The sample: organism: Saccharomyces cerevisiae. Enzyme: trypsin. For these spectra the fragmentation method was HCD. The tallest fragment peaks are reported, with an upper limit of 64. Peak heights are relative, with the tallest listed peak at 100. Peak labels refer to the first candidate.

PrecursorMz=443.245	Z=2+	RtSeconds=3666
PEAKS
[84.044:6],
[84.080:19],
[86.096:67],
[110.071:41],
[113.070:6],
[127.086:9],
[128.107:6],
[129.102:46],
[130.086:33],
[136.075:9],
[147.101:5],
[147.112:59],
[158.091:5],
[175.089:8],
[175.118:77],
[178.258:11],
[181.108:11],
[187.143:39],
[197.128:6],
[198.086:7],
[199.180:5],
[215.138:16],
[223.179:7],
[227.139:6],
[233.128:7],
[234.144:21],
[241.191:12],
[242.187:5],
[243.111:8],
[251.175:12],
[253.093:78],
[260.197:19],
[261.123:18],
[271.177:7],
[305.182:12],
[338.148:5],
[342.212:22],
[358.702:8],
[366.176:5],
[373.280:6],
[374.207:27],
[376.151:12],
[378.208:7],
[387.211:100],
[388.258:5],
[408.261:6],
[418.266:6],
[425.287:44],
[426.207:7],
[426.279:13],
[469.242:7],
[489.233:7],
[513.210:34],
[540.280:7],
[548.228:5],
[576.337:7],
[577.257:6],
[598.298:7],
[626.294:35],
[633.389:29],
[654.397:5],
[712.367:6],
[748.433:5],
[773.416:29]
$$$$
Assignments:
84.08 K-NH3 immonium
86.10 L/I immonium
110.07 H immonium
129.10 y(1)-H2O
130.09 y(1)-NH3
136.08 Y immonium
147.11 y(1)
242.19 y(2)-H2O
253.09 b(2)
260.20 y(2)
373.28 y(3)
374.21 internal PYL
376.15 internal DPY
489.23 internal DPYL
513.21 b(4)
598.30 a(5)
626.29 b(5)
633.39 y(5)
748.43 y(6)
Interpretation: HDPYLLK
Reliability: 95%
Monoisotopic mass: 884.4756 Da
Bond coverage: 5 of 6
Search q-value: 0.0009
Precursor neutral mass: 884.475 Da
Stretches of unproven order: P3-Y4